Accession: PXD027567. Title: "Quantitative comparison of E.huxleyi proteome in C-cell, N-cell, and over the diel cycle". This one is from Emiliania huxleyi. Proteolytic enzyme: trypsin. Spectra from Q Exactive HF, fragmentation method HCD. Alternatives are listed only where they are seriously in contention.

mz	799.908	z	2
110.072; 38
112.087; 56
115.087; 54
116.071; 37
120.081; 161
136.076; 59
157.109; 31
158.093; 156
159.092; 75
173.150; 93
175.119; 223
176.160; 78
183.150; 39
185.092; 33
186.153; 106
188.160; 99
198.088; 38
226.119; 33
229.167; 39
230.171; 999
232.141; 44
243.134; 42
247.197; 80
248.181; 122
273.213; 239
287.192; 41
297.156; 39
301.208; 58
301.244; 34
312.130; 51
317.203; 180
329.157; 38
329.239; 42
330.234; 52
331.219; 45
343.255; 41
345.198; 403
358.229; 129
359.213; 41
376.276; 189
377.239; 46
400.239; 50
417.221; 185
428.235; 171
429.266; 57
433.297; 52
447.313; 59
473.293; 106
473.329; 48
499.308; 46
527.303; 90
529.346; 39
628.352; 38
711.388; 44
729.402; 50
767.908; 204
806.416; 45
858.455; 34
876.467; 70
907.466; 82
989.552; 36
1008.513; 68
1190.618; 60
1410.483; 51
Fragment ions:
ion	m/z
tag ion	230.171
b1	345.198
y1	175.119
prec-CH4SO²⁺	767.908
y4	417.221
a1	317.203
b2-CH4SO	428.235
imm. F	120.081
y1-NH3	158.093
b3-CH4SO	527.303
y8	907.466
b6-CH4SO	876.467
y9	1008.513
y11-CH4SO	1190.618
imm. R-NH3	112.087
b5-CH4SO	729.402
y7	806.416
y2	232.141
y3-NH3	329.157
b4-CH4SO	628.352
b7-CH4SO	989.552
y1-H2O	157.109
Best match: [TMT6plex]-DM[Oxidation]VTTFLEANGR
Certainty: high
Not ruled out: none close
Modified residues: a TMT 6/10/11-plex tag on the N-terminus and oxidation on M2
Intensity explained: 56%
Bonds covered: 7 of 11